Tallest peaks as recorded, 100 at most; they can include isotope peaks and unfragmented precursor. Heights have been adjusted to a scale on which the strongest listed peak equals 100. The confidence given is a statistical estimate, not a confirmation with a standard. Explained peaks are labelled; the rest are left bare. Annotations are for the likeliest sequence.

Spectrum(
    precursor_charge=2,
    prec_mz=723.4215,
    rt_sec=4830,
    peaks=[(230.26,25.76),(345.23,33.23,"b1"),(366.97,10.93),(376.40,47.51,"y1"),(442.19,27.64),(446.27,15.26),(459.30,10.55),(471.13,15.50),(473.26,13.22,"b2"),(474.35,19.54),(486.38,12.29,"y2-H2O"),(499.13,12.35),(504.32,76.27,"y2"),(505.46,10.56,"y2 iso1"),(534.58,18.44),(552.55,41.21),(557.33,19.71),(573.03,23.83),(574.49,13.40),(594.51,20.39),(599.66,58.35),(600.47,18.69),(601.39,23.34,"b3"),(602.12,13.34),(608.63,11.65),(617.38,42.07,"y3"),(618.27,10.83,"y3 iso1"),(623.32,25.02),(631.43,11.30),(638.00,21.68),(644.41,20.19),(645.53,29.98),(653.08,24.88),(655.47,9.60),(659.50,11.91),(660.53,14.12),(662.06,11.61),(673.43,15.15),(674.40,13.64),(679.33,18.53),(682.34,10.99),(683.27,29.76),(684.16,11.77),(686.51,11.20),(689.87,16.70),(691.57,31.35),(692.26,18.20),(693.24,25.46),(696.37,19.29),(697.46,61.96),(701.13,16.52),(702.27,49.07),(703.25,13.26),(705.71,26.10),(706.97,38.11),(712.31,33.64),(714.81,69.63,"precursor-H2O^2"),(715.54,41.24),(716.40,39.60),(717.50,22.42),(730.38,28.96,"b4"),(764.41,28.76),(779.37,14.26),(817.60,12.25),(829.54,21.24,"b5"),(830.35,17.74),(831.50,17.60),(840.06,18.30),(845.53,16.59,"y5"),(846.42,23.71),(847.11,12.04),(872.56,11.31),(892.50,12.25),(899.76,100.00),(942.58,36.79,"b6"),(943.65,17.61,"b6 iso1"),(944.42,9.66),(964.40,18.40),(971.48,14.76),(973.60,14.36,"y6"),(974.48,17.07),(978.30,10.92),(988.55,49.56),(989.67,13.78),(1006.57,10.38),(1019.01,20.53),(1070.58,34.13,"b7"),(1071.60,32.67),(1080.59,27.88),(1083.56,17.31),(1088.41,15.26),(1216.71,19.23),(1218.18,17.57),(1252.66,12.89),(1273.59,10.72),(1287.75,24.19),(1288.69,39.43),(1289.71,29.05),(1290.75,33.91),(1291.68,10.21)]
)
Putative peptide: (+229.16)-DQQEVIQK(+229.16)
Estimated probability: 99%
Competing matches: n/a
PTMs: a TMT 6/10/11-plex tag on the N-terminus and a TMT 6/10/11-plex tag on K8
Molecular formula: C57[13C]8H110N14[15N]2O20
Share of listed intensity explained: 22%
Bonds covered: 7 of 7
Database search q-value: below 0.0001
Protein match: ATP-dependent RNA helicase DHX58 (DHX58, Q96C10)
Position in protein: 419-426
Taxon: Homo sapiens
Order not fixed by the main ion series: none

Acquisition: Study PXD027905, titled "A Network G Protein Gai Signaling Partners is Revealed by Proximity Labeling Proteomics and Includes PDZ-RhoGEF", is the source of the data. The sample was taken from Homo sapiens. Proteolysis was carried out with trypsin. Peptides were fragmented with CID and the spectra were recorded on Orbitrap Fusion. Fragment m/z values are accurate only to about 0.5.